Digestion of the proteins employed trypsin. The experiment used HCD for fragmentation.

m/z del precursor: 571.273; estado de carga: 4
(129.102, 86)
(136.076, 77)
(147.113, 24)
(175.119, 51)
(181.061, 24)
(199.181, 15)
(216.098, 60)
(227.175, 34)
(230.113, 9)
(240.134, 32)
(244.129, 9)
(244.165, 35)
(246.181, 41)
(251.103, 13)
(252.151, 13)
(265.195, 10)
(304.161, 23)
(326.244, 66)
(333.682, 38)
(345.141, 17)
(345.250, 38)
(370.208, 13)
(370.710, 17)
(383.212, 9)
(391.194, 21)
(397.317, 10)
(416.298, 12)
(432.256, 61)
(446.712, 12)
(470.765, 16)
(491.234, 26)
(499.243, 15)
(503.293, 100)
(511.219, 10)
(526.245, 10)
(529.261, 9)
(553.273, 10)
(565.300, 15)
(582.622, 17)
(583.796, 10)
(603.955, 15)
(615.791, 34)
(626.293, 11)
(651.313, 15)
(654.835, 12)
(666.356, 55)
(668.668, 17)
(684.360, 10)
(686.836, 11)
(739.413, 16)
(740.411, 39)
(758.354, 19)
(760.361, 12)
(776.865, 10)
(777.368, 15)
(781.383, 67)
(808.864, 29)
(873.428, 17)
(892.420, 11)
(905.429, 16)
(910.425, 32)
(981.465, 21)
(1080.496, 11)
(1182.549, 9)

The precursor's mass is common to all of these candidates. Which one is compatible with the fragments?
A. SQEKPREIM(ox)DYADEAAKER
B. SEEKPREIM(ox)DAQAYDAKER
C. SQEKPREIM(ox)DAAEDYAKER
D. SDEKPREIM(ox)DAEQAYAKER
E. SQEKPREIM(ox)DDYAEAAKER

Candidate C. Number of matched b and y ions: 10 for A, 7 for B, 20 for C, 8 for D and 10 for E.

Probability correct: 99%
Fragment matches:
m/z 175.119: y1+
m/z 304.161: y2+
m/z 432.256: y3+
m/z 503.293: y4+
m/z 252.151: y4++
m/z 666.356: y5+
m/z 333.682: y5++
m/z 781.383: y6+
m/z 391.194: y6++
m/z 910.425: y7+
m/z 981.465: y8+
m/z 491.234: y8++
m/z 905.429: y15++
m/z 603.955: y15+++
m/z 216.098: b2+
m/z 345.141: b3+
m/z 615.791: b10++
m/z 651.313: b11++
m/z 686.836: b12++
m/z 808.864: b14++
m/z 892.420: y7-H2O+
m/z 446.712: y7-H2O++
m/z 873.428: y15-CH4SO++
m/z 758.354: int(PREIM(ox)D)
m/z 136.076: imm. Y